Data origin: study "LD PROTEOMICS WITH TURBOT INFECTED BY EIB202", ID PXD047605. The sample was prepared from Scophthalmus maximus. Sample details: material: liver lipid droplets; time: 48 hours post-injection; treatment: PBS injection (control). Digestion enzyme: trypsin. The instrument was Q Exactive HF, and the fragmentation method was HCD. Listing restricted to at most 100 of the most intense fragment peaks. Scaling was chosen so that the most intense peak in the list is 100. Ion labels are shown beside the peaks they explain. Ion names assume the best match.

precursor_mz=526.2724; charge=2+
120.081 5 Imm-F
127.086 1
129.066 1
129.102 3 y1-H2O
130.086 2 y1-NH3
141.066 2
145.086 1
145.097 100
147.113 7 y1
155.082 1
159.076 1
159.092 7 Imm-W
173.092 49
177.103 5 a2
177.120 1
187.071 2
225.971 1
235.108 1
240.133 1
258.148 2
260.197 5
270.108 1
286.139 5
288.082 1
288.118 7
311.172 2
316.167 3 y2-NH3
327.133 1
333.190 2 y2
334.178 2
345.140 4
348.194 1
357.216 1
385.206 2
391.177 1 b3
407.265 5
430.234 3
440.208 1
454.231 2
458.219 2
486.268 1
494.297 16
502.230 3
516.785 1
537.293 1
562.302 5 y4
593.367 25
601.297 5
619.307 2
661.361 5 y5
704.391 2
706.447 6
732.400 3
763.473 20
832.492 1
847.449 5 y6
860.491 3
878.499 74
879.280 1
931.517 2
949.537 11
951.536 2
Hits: {"GFWVTQWK": "90%"}
Modifications: none
Molecular formula: C53H70N12O11
Calculated mass: 1050.5287 Da
Precursor mass error: +1.5 ppm
Share of listed intensity explained: 11%
Cleavages seen: 5 of 7
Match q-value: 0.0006
Order taken from the database: G1-F2, T5-Q6
Likely co-fragmented peptide: TADGIVSFLK [z=2] - b2 173.092, y2 260.197, b3 288.118, b4 345.140, y3 407.265, y4 494.297, y5 593.367, y6 706.447, y7 763.473, y8 878.499, y9 949.537